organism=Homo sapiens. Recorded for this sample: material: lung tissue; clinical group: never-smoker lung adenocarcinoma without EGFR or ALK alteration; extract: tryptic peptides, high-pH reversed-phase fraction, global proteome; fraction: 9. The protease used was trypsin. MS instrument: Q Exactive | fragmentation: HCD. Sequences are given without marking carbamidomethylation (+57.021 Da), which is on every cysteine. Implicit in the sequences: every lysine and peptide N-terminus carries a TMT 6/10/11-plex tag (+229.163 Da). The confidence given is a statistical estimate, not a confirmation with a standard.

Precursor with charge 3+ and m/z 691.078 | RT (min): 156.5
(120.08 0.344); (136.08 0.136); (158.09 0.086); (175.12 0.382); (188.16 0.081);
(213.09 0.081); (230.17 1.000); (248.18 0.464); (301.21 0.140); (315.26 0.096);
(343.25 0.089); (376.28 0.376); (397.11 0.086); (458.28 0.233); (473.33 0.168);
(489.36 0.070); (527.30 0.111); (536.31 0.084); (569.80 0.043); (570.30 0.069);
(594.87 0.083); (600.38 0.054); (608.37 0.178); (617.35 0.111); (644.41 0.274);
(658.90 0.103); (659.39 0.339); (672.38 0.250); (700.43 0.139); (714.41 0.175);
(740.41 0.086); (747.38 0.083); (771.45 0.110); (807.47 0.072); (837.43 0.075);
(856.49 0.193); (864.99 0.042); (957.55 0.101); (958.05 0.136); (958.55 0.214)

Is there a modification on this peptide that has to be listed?
None.

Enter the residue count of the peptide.
Length: 15 residues.

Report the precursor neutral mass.
Taking the proton mass 1.00728 off the m/z and then multiplying by 3 gives 2070.212 Da.

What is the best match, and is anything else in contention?
IDVDVSKPDLTAALR
Match probability: 0.99

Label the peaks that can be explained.
175.12 (y1), 644.41 (y6), 856.49 (y8), 700.43 (y11++), 807.47 (y13++), 864.99 (y14++), 343.25 (b1), 458.28 (b2), 672.38 (b4), 771.45 (b5), 608.37 (b7++), 714.41 (b9++), 158.09 (y1-NH3), 315.26 (a1), 659.39 (DVSK internal), 230.17 (cleaved tag)

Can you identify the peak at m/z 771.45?
The peak at m/z 771.45 belongs to b5, i.e. the first 5 residues (IDVDV), charge 1+.